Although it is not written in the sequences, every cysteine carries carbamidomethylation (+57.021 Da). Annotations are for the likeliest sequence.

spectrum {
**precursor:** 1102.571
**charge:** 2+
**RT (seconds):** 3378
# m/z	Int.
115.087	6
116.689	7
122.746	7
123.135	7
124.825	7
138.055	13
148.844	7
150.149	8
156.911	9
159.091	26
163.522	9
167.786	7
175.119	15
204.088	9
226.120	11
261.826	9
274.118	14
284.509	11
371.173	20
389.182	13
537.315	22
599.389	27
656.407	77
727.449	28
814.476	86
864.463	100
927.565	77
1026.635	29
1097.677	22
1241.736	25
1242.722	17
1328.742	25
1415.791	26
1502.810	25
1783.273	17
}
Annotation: 175.119 is y(1) +R | 599.389 is y(5) | 656.407 is y(6) +G | 727.449 is y(7) +A | 814.476 is y(8) +S | 927.565 is y(9) +L | 1026.635 is y(10) +V | 1097.677 is y(11) +A | 1241.736 is y(13) +GS | 1328.742 is y(14) +S | 1415.791 is y(15) +S | 1502.810 is y(16) +S | 864.463 is y(18)++ +PQ | 389.182 is b(3) +TTW | 371.173 is b(3)-H2O | 226.120 is int(PQ) | 274.118 is int(WS) | 159.091 is W immonium
Proposed peptides:
1) TTWSPQSSSGSAVLSAGPIITR as its M+1 isotope (confidence 90%)
Mods: none | Molecular formula: C95H155N27O33 | Monoisotopic mass: 2202.1281 Da | Cleavages seen: 14 of 21 | Observed mass: 2203.127 Da (M+1 peak)

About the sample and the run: Source species: Homo sapiens. Enzyme: trypsin. The fragments were produced by HCD.